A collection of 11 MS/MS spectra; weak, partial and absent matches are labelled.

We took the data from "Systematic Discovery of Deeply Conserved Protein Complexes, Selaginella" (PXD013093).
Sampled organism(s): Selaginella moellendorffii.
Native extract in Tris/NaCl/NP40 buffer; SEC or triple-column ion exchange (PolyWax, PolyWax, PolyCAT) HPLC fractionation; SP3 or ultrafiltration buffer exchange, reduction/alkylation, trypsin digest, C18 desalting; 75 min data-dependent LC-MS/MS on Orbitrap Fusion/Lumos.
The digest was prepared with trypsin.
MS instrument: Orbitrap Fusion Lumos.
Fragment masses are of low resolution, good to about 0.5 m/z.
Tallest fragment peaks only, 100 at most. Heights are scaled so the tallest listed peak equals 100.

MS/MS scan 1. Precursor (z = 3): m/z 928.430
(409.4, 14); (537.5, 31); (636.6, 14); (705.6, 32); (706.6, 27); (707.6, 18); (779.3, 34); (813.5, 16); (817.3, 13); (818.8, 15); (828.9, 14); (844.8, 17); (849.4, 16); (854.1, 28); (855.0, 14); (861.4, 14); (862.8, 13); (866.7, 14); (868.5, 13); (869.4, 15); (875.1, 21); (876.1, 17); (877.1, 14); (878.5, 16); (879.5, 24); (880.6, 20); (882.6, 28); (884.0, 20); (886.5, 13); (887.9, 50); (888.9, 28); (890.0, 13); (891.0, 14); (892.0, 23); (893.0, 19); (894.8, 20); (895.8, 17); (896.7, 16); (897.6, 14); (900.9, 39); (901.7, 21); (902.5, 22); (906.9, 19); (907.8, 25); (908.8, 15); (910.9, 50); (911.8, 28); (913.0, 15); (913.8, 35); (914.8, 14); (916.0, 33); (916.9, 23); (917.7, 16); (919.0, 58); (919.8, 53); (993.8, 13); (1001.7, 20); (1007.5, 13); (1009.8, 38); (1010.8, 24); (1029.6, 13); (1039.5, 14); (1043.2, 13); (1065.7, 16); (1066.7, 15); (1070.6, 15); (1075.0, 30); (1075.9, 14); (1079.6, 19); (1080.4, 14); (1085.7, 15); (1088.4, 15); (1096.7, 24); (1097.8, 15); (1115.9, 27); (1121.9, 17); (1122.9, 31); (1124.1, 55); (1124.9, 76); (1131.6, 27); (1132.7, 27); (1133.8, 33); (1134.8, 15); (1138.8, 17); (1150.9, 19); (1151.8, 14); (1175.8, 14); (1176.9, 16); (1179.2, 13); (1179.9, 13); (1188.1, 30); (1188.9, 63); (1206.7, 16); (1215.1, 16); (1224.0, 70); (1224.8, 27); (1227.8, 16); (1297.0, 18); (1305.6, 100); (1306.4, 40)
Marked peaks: 1305.6: b23^2; 1224.0: b22^2; 1124.1: b20^2; 887.9: b16^2; 1009.8: y8; 779.3: b14^2; 1133.8: b11; 705.6: b13-H2O^2; 537.5: y4; 882.6: y14^2; 1010.8: y8 13C; 1096.7: y9; 894.8: y7; 844.8: b15^2; 1227.8: y10; 1097.8: y9 13C; 1134.8: b11 13C; 636.6: y5; 409.4: y3 or b4
Best candidate: DGHVIGQPDTIFFEMSDEEVQAYR (prob. 99%)
Chemical formula: C122H179N31O42S | Matched intensity: 27%

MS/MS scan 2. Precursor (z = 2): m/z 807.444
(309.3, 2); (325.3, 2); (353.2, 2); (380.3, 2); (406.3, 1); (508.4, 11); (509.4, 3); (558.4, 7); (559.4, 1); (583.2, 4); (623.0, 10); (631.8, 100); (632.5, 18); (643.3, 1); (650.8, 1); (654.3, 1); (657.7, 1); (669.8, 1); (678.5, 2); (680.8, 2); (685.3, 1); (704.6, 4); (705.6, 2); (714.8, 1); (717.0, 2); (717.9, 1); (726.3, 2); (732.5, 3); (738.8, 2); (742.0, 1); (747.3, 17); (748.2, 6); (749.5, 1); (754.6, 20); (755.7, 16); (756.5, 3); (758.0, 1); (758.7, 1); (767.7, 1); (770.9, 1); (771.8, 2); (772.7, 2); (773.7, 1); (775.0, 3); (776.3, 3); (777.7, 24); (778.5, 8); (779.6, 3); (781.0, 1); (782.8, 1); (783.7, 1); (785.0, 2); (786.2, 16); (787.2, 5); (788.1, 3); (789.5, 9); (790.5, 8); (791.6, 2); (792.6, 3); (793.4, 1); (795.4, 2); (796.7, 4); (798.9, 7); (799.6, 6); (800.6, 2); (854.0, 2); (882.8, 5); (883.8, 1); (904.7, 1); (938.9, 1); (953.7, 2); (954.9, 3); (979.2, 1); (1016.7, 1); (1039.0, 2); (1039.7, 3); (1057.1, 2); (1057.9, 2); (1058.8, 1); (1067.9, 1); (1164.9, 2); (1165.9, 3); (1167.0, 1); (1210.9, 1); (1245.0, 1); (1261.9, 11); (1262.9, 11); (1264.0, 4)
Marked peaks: 631.8: y12^2; 754.6: y7; 1261.9: y12; 1262.9: y12 13C; 558.4: y5; 882.8: y8; 704.6: a8; 583.2: y11^2; 732.5: b8; 1039.7: b11-NH3; 1164.9: y11; 353.2: b4; 953.7: y9; 883.8: y8 13C; 559.4: y5 13C
Best candidate: (pyro)-QAAVPPNAKPVPSQAR (prob. 99%)
Chemical formula: C71H116N22O21 | Matched intensity: 40%

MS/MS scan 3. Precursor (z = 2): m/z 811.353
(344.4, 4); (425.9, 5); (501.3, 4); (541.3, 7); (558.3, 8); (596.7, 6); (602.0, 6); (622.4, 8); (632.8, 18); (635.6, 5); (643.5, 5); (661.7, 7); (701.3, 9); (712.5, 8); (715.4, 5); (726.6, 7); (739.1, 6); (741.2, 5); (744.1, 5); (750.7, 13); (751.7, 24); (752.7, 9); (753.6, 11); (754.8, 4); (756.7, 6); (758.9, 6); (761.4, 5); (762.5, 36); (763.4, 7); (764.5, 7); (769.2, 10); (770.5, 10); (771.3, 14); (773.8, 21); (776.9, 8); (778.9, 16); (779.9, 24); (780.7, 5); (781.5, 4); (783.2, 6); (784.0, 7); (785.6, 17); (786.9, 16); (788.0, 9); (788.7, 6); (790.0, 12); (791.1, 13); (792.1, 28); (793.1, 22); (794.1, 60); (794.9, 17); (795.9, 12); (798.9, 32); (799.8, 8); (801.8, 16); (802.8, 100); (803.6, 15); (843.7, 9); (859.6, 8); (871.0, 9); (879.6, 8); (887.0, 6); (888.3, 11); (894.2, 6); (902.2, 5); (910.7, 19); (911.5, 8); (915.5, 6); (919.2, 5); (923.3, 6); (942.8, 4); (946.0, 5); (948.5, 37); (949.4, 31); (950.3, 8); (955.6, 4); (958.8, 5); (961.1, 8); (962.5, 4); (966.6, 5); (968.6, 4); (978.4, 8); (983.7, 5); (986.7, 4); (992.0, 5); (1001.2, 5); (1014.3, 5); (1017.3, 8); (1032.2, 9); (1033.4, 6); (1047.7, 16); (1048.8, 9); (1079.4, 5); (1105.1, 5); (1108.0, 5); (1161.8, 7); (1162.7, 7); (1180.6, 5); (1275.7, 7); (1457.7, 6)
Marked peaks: 802.8: precursor-H2O^2; 622.4: y5; 879.6: y7; 558.3: b6-NH3; 1275.7: y12; 1457.7: b14-H2O; 501.3: b5-NH3
Best candidate: QM(ox)ANGGPAQEEMQSK (prob. 99%)
Chemical formula: C63H104N20O26S2 | Matched intensity: 13%

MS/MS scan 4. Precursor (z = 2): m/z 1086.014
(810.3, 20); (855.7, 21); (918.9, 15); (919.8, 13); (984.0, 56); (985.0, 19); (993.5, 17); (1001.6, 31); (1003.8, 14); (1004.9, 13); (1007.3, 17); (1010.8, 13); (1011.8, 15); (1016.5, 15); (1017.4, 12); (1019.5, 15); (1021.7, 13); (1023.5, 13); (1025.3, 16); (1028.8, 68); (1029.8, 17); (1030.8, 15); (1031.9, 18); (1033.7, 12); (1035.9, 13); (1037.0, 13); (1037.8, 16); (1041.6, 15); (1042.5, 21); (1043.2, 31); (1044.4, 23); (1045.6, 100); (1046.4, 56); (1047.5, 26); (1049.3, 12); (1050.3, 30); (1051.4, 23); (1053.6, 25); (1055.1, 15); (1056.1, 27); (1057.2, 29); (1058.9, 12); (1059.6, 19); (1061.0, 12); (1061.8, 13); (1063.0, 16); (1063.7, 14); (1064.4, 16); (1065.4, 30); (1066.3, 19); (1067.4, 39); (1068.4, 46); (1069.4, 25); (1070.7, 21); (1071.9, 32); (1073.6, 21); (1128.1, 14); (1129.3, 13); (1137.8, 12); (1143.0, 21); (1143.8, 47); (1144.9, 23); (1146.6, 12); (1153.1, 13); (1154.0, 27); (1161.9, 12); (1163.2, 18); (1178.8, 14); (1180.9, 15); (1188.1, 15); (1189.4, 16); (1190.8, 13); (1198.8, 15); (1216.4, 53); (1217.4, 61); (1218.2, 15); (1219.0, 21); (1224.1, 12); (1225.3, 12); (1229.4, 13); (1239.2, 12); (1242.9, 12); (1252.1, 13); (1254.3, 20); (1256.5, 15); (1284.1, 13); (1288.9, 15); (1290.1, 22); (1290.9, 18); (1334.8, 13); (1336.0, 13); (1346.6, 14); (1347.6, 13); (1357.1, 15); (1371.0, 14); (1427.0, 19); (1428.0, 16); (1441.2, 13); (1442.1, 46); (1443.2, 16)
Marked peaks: 1143.8: y10; 1144.9: y10 13C
Best candidate: RPENTFPADWGVSAYFADK (prob. 60%)

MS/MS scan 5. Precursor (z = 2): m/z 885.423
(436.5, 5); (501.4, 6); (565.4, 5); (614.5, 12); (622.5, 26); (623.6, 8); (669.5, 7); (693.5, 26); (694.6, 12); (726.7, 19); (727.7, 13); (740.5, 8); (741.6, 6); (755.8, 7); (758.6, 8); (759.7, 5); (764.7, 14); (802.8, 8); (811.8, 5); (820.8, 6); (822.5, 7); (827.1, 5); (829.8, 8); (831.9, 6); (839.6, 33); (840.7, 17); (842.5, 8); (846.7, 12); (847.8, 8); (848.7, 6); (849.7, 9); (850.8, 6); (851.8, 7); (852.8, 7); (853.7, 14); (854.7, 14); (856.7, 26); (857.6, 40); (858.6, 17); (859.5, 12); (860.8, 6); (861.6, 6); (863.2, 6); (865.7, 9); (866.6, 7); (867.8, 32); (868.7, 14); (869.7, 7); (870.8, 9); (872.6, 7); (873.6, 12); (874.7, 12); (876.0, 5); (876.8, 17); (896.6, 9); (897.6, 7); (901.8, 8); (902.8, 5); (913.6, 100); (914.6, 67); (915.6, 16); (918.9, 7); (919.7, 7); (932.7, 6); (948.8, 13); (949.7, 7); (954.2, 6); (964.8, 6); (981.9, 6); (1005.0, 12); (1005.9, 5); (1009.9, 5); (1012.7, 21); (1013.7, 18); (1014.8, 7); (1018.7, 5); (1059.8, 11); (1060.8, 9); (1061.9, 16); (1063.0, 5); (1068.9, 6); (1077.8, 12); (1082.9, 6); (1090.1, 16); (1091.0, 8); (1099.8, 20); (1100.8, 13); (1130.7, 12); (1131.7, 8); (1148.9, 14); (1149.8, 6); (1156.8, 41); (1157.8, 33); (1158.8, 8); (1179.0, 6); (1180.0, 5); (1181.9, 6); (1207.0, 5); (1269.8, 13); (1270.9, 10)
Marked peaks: 913.6: y8; 1156.8: y11; 857.6: b8; 1157.8: y11 13C; 839.6: b8-H2O or y7-NH3; 622.5: y5; 856.7: y7; 693.5: y6; 1012.7: y9; 1099.8: y10; 858.6: b8 13C; 876.8: precursor-H2O^2; 764.7: y14^2; 1269.8: y12; 1100.8: y10 13C; 1077.8: b10; 1130.7: b11-H2O; 694.6: y6 13C; 614.5: b5; 1059.8: b10-H2O; 1270.9: y12 13C; 1060.8: b10-H2O 13C; 896.6: b9-H2O or y8-NH3; 623.6: y5 13C; 740.5: b7-H2O; 1131.7: b11-H2O 13C; 758.6: b7; 501.4: b4; 565.4: y4; 436.5: y3
Best candidate: IEEELGSVGYAGENFR (prob. 99%)
Chemical formula: C77H116N20O28 | Matched intensity: 46% | Taxon: Selaginella moellendorffii

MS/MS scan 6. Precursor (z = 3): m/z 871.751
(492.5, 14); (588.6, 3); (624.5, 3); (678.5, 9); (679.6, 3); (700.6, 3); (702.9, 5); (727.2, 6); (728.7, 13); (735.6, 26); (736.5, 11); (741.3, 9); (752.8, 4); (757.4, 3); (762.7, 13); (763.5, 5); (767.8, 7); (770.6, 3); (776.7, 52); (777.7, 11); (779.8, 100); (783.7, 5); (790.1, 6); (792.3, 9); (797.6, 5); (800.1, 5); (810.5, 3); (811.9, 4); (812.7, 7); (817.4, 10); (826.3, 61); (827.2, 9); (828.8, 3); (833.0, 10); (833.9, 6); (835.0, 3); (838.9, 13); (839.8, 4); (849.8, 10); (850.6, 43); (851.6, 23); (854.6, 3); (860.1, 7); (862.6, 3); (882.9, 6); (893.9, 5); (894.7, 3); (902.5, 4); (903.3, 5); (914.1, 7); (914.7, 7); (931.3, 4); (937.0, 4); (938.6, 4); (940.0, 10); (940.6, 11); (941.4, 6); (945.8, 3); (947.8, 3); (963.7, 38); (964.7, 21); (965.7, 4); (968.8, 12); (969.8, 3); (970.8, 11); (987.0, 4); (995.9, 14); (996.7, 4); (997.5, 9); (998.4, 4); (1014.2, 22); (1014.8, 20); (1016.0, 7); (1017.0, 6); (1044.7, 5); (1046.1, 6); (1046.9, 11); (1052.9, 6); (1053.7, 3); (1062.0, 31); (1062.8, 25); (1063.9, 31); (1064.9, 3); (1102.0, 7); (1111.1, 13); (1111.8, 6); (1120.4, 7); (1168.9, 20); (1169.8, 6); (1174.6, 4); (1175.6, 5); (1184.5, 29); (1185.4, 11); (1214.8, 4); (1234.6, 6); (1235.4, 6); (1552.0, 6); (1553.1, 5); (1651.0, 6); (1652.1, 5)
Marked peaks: 826.3: b13^2; 776.7: b12^2; 850.6: y8; 963.7: y9; 1184.5: y20^2; 735.6: y7; 851.6: y8 13C; 964.7: y9 13C; 492.5: y4; 995.9: y17^2; 838.9: y15^2 or y21^3; 968.8: b16^2; 736.5: y7 13C; 940.0: b15^2; 678.5: y6; 1651.0: b13; 1044.7: y10-H2O; 1652.1: b13 13C; 938.6: b7; 1214.8: b9; 810.5: b6; 700.6: y13^2; 679.6: y6 13C; 624.5: b5
Best candidate: VFM(ox)ETWQYLHEAVLDGGEPFTK (prob. 99%)
Chemical formula: C121H173N27O36S | Matched intensity: 38%

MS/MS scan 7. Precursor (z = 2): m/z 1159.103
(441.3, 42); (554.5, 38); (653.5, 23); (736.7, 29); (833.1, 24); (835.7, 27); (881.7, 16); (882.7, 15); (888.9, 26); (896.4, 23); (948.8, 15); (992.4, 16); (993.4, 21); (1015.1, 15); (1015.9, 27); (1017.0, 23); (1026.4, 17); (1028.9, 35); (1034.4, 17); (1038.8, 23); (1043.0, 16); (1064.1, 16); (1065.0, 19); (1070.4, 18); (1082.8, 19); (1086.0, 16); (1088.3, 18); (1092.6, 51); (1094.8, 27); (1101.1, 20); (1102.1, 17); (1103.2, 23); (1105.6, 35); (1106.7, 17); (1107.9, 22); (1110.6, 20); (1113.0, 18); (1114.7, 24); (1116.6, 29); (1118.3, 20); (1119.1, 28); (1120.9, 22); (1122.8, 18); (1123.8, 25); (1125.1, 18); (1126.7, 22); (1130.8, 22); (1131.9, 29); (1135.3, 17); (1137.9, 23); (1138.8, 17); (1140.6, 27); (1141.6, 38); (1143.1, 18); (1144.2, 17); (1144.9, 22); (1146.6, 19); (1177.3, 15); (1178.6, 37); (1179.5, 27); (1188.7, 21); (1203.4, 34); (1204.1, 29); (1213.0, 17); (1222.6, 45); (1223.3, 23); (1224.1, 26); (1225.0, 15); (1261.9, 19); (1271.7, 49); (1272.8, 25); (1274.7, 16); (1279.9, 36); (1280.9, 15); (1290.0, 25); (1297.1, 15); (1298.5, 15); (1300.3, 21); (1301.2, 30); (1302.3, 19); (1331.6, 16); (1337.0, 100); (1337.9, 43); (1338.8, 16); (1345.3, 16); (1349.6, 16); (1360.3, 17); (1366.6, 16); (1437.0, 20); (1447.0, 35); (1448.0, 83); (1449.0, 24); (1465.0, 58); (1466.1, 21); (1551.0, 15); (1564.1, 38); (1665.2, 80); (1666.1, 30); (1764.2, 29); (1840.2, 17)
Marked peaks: 1337.0: y13; 1665.2: y16; 1465.0: y14; 1222.6: y11; 1337.9: y13 13C; 441.3: b4; 554.5: b5; 1564.1: y15; 1279.9: y12; 1028.9: y9; 1666.1: y16 13C; 736.7: b7-H2O; 1764.2: y17; 835.7: b8-H2O; 1290.0: b13; 653.5: b6; 1038.8: b10; 1466.1: y14 13C; 1437.0: b14; 1261.9: y12-H2O or a13; 1840.2: b18; 881.7: y8; 1280.9: y12 13C; 1551.0: b15
Best candidate: (ac)-ADIVLVTVQGGGHFNTGMLFAK (prob. 99%)
Chemical formula: C105H165N27O30S | Matched intensity: 32%

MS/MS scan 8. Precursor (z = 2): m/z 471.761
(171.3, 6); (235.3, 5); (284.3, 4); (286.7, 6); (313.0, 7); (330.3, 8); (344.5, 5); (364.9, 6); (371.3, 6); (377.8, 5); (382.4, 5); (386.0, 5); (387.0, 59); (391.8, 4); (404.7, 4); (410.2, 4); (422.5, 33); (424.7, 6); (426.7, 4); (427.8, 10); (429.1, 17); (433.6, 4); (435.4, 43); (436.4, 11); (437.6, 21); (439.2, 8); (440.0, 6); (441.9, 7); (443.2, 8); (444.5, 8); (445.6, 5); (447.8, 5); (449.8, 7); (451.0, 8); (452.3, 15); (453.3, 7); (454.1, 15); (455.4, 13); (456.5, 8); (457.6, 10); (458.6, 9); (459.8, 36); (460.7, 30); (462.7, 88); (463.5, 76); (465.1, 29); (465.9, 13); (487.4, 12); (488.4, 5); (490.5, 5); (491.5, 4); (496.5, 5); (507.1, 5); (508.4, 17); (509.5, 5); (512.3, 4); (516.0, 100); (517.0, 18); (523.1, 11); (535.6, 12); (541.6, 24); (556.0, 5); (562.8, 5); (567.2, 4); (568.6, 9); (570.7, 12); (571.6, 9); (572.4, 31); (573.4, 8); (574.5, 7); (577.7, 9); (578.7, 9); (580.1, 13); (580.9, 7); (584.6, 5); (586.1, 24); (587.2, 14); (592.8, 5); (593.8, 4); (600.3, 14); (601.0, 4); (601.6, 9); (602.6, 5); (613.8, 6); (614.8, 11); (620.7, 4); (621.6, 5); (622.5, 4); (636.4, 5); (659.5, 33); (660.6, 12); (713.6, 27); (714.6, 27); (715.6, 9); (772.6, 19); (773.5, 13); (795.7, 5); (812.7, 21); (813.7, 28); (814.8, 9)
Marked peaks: 462.7: precursor-H2O^2; 387.0: y6^2; 435.4: y3; 422.5: y7^2; 659.5: y5; 572.4: y4; 772.6: y6; 508.4: b5; 660.6: y5 13C; 436.4: y3 13C; 330.3: y5^2; 573.4: y4 13C; 171.3: b2; 371.3: b4; 509.5: b5 13C; 490.5: b5-H2O; 284.3: b3
Best candidate: VALSHPYR (prob. 95%)
Chemical formula: C43H67N13O11 | Matched intensity: 28%

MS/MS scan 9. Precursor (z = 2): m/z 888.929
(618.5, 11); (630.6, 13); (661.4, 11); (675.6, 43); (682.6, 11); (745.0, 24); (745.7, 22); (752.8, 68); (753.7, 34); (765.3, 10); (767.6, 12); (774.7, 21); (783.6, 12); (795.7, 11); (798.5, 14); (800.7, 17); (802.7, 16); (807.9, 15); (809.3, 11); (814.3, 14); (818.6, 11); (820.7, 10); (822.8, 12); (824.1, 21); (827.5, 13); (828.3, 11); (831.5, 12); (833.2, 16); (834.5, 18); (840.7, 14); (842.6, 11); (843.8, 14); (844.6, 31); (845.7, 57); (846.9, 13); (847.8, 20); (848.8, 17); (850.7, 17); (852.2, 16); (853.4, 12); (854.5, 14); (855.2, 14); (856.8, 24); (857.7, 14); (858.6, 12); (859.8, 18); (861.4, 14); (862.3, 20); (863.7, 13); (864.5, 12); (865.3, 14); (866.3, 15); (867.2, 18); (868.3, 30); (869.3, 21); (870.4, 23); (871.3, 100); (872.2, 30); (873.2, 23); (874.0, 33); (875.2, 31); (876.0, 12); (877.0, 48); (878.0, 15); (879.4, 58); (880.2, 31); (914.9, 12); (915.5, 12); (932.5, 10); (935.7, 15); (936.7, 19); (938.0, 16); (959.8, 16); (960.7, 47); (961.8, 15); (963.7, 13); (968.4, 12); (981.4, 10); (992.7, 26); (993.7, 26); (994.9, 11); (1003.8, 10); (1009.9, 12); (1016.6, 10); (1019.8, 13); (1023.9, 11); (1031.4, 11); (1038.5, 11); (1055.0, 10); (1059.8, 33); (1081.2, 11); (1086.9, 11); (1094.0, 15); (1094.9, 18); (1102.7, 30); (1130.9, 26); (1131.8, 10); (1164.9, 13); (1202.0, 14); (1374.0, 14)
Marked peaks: 845.7: y8; 960.7: y9; 675.6: y6; 1059.8: y10; 1102.7: b12; 774.7: y7; 961.8: y9 13C; 846.9: y8 13C; 915.5: b10-NH3; 618.5: y5; 932.5: b10
Best candidate: FANAGDAAVDAVGNTVER (prob. 99%)
Chemical formula: C74H117N23O28 | Matched intensity: 15% | Taxon: Selaginella moellendorffii

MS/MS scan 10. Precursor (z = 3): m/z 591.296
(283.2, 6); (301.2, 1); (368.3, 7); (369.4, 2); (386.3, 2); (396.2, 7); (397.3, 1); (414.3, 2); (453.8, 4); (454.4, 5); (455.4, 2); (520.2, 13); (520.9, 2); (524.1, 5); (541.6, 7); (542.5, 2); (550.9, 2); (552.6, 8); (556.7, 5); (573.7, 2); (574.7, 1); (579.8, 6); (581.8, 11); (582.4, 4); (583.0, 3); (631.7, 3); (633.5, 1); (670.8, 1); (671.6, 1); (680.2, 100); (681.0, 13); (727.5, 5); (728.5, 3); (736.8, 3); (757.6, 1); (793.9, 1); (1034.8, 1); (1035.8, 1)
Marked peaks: 680.2: y13^2; 552.6: y10^2; 396.2: b4-H2O; 283.2: b3-H2O; 524.1: y9^2; 727.5: y14-H2O^2; 453.8: y13^3; 631.7: y12^2; 397.3: b4-H2O 13C
Best candidate: EGNLPSAGPPNPSEHLR (prob. 90%)
Chemical formula: C75H118N24O26 | Matched intensity: 57%

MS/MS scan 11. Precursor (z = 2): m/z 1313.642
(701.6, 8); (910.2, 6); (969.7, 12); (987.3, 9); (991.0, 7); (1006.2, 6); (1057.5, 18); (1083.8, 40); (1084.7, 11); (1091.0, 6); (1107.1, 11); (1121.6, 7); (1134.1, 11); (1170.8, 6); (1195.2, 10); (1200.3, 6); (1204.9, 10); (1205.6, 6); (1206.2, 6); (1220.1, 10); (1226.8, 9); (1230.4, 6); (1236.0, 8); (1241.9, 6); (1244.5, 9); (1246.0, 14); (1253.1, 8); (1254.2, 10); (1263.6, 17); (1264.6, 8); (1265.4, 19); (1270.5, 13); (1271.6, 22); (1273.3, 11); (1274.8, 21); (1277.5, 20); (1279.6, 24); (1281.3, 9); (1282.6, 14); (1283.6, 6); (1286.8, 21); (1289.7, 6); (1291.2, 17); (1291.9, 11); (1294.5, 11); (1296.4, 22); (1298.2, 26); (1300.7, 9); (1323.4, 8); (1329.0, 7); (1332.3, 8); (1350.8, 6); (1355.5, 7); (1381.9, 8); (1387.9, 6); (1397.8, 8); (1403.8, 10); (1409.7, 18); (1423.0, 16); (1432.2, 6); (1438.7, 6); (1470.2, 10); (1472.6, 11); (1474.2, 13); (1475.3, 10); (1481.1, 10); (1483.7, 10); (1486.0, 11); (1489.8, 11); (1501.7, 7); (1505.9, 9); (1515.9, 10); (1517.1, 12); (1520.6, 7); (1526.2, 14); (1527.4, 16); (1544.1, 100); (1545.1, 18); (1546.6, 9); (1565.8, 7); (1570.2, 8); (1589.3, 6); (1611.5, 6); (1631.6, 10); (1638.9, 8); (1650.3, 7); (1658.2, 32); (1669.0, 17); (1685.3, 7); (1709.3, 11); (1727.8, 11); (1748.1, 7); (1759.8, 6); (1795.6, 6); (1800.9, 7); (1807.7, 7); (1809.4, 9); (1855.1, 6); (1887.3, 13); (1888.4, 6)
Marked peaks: 1544.1: y14; 1083.8: b9; 1658.2: y15; 1545.1: y14 13C; 1423.0: b12; 1887.3: y17; 969.7: b8; 1084.7: b9 13C; 1291.9: b11-H2O; 1204.9: y11; 701.6: y7; 1570.2: b13; 1888.4: y17 13C
Best candidate: FKAETYTQNPELFNELANGQSPK (prob. 90%)
Chemical formula: C117H176N30O39 | Matched intensity: 24% | Taxon: Selaginella moellendorffii